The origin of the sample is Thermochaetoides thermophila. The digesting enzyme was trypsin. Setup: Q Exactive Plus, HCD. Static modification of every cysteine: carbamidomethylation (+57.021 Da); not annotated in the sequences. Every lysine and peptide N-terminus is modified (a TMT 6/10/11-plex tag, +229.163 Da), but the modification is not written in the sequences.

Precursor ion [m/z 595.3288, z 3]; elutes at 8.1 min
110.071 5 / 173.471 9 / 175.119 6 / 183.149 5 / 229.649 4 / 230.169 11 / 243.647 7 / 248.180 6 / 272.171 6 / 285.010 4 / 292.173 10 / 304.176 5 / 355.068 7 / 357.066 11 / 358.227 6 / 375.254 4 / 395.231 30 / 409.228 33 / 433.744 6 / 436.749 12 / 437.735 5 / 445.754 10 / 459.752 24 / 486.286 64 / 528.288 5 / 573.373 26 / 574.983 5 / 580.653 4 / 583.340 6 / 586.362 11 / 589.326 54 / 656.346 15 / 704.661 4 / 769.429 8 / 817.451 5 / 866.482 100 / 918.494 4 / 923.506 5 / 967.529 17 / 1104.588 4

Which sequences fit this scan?
QQPPHTPIQQQPR (high)

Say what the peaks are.
y7 (866.482); b2 (486.286); precursor-H2O^3+ (589.326); b5^2+ (409.228); b6^2+ (459.752); y8 (967.529); y5 (656.346); whole tag (230.169); y6 (769.429); b1 (358.227); y1 (175.119); b3 (583.340); y7^2+ (433.744); y2 (272.171); b5 (817.451); y4 (528.288); Imm-H (110.071); y9 (1104.588); b6 (918.494)

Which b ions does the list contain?
b1, b2, b3, b5 and b6.